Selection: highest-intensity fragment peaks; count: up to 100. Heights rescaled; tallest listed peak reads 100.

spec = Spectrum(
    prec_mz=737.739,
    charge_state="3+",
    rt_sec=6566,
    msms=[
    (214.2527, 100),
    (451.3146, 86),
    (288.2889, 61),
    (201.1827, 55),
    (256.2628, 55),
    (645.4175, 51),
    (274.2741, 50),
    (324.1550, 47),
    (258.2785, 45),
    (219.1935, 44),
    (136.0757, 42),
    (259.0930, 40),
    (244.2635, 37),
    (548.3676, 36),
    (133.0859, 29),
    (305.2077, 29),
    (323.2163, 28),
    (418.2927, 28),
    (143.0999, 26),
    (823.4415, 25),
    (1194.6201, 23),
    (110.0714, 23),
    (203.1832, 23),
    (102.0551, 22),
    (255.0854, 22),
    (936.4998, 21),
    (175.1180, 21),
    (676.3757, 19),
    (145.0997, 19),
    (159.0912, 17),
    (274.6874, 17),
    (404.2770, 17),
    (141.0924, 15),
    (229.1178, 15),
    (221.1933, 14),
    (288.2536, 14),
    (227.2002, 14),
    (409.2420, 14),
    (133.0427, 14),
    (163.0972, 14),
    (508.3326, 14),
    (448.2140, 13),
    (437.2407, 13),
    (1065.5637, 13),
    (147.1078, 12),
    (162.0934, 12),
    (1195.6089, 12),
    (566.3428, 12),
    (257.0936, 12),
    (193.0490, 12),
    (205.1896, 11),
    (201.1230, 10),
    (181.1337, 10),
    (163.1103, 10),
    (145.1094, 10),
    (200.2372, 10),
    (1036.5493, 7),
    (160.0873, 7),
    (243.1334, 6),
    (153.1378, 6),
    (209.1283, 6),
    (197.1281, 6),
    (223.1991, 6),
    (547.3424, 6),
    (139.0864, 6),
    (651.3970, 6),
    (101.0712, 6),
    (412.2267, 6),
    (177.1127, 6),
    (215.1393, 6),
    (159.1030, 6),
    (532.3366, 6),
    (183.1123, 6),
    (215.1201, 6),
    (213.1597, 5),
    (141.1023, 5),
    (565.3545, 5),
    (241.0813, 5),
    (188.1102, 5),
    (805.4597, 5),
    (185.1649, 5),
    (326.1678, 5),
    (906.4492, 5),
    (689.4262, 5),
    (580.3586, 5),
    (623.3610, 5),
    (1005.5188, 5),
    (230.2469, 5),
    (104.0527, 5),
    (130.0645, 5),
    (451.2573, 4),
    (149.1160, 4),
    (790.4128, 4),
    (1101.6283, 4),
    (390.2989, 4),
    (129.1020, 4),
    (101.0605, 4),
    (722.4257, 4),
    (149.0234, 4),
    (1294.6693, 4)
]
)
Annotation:
451.3146 y1
548.3676 y2
274.6874 y2²⁺
645.4175 y3
323.2163 y3²⁺
805.4597 y4
418.2927 b1
547.3424 b2
676.3757 b3
823.4415 b4
1065.5637 b6
1194.6201 b7
451.2573 y5-NH3²⁺
390.2989 a1
102.0551 immonium E
133.0427 immonium C(cam)
305.2077 tag ion
Peptide matches:
1. (itraq8)-IEEFLEEVLC(cam)PPK(itraq8) (prob. 99%)
Modified residues: an iTRAQ 8-plex tag on the N-terminus, carbamidomethylation on C10 and an iTRAQ 8-plex tag on K13
Intensity explained: 24%
Protein match: Chloride intracellular channel protein 4 (CLIC4, Q9Y696)
Protein positions: 91-103
Neutral mass: 2210.195 Da
Order not fixed by the main ion series: L5-E6, V8-L9

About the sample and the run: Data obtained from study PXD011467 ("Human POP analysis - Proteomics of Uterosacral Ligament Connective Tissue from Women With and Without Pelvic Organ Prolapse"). Sample source (organism): Homo sapiens. Conditions of this sample: material: uterosacral ligament connective tissue. The proteins had been digested by trypsin. Data acquired on Q Exactive.